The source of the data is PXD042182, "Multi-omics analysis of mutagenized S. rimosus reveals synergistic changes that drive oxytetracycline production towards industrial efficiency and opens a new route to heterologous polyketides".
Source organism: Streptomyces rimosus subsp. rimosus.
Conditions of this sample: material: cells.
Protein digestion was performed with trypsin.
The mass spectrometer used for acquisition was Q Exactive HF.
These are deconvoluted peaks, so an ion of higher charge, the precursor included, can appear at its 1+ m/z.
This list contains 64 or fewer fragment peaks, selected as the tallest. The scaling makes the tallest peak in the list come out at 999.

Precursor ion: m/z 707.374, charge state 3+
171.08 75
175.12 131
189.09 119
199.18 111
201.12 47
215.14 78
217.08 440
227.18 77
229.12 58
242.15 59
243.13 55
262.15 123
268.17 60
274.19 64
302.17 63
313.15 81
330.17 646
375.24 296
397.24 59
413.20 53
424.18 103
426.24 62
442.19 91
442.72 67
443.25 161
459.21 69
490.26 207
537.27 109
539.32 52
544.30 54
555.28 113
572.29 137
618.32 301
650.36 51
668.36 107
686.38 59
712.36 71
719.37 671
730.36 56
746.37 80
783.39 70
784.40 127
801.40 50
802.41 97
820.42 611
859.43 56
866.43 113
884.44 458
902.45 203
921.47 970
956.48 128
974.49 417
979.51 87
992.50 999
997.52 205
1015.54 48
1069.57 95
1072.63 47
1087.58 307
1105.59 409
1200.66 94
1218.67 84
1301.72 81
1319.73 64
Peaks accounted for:
y1 +R	175.12
y2 +S	262.15
y3 +L	375.24
y4 +D	490.26
y5 +Q	618.32
y6 +T	719.37
y7 +T	820.42
y8 +T	921.47
y9 +A	992.50
y10 +L	1105.59
y11 +L	1218.67
y12 +T	1319.73
b2 +TD	217.08
b3 +L	330.17
b4 +L	443.25
b5 +E	572.29
b7 +GT	730.36
b8 +A	801.40
b9 +T	902.45
b10 +L	1015.54
y7-H2O	802.41
y9-H2O	974.49
y10-H2O	1087.58
y10-H2O(2+)	544.30
y11-H2O	1200.66
y12-H2O	1301.72
b7-H2O	712.36
b8-H2O	783.39
b9-H2O	884.44
b10-H2O	997.52
a2	189.09
a3	302.17
int(LL-CO)	199.18
int(LS)	201.12
int(TL)	215.14
int(LL)	227.18
int(DL)	229.12
int(LE)	243.13
Best candidate: TDLLEGTATLLATTTQDLSR [secure]
Modified residues: none
Chemical formula: C89H154N24O35
Intensity explained: 81%
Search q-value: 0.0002
Protein match: Aminopeptidase N (pepN1, A0ABY3YV62)
Position in protein: 61-80
Stretches of unproven order: T1-D2, G6-T7